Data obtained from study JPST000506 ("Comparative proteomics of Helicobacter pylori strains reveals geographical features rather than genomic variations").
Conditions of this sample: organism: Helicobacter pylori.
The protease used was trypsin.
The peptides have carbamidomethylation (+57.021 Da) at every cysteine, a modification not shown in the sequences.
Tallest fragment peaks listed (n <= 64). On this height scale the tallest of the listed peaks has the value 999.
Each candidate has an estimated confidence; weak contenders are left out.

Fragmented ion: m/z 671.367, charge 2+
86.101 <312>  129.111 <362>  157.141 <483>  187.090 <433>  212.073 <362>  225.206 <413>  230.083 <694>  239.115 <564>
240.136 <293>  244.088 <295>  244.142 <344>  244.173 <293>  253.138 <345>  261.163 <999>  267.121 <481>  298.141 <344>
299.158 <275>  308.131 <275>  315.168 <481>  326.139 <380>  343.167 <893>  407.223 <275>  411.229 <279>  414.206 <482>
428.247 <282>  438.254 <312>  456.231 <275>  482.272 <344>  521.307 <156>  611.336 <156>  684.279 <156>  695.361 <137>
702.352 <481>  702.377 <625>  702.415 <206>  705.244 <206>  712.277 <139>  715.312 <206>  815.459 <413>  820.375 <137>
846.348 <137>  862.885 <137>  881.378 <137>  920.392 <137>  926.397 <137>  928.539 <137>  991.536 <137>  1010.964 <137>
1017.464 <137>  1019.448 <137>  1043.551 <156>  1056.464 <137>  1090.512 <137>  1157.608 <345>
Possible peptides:
1) ALNDLLGEGVVNK: 0.99
Modifications: none
Theoretical neutral mass: 1340.7300 Da
Cleavages seen: 5 of 12
Measured neutral mass: 1340.719 Da
Residues the ladder does not order: A1-L2, G7-K13
Peak labels: 702.377 y7, 815.459 y8 +L, 928.539 y9 +L, 1043.551 y10 +D, 1157.608 y11 +N, 244.088 GEG internal